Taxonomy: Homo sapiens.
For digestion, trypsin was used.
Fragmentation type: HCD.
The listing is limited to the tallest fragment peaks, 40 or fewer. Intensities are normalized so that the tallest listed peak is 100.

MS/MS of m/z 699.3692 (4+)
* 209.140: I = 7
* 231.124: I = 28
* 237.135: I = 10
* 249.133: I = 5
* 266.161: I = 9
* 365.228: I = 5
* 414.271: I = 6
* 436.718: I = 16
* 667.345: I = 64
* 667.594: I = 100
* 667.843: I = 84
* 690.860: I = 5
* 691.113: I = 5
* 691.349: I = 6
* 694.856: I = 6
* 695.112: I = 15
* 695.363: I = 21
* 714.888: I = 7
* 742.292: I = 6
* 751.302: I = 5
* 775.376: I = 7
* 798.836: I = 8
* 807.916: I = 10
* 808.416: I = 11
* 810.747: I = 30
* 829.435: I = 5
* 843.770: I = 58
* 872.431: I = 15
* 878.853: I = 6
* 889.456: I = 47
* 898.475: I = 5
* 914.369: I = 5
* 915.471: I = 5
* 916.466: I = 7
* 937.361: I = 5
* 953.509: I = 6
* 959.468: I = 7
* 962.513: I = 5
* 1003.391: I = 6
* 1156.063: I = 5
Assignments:
* 249.133 = b2-17
* 266.161 = b2
* 365.228 = b3
* 414.271 = y4
* 436.718 = y9(2+)
* 667.345 = y26(4+)
* 667.594 = y26(4+) M+1
* 667.843 = y26(4+) M+2
* 695.112 = parent-17(4+)
* 695.363 = parent-17(4+) M+1
* 714.888 = y14(2+)
* 775.376 = y8
* 807.916 = y16(2+)
* 808.416 = y16(2+) M+1
* 810.747 = y24(3+)
* 843.770 = y25(3+)
* 872.431 = y9
* 889.456 = y26(3+)
* 953.509 = b18-17(2+)
* 959.468 = y10
Sequence: KHVGGRVMVTDADRSILSPGGSC[Carbamidomethyl]GPIK
Confidence: strong
Other possibilities: none in contention
PTMs: carbamidomethylation on C23 | Calculated monoisotopic mass: 2793.4378 Da | Share of listed intensity explained: 79% | Cleavages seen: 9 of 26